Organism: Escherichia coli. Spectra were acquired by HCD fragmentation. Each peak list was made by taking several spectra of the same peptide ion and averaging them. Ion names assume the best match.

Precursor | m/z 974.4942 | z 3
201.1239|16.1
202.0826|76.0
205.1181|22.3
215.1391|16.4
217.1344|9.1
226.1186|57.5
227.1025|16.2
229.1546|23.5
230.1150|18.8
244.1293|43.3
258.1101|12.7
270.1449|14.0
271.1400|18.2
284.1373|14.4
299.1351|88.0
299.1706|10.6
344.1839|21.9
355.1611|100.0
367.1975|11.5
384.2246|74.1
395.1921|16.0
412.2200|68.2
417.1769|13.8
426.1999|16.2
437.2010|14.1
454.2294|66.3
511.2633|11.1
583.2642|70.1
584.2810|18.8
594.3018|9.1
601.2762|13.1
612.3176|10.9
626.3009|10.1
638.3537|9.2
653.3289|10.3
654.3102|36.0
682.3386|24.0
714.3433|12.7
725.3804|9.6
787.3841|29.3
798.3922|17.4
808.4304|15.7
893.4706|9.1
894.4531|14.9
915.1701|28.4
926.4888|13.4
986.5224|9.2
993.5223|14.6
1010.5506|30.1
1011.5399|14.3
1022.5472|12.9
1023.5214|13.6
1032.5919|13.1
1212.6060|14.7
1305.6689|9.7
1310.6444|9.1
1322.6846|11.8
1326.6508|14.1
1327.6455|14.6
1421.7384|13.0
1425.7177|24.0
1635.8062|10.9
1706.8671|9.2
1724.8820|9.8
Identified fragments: y2 at 205.1181 | y7 at 787.3841 | b2 at 202.0826 | b3 at 299.1351 | b4 at 412.2200 | b7 at 808.4304 | b9 at 1023.5214 | b11 at 1322.6846 | b12 at 1421.7384 | b4-NH3 at 395.1921 | b11-NH3 at 1305.6689 | a3 at 271.1400 | a4 at 384.2246 | QVA internal at 299.1706 | PQE internal at 355.1611 | APQE internal at 426.1999 | PQEV internal at 454.2294 | PWIN internal at 511.2633 | PQEVE internal at 583.2642 | PWINT internal at 612.3176 | PQEVEV internal at 682.3386 | PWINTW internal at 798.3922
Leading candidate: SNPIPWINTWLVSDNVQVAPQEVEVS
Match confidence: 90%
Also possible: none in contention
Calculated monoisotopic mass: 2920.4607 Da | Bonds covered: 9 of 25 | Order taken from the database: S1-N2, P5-I7, N8-T9, W10-L11, S13-A19, P20-E24, V25-S26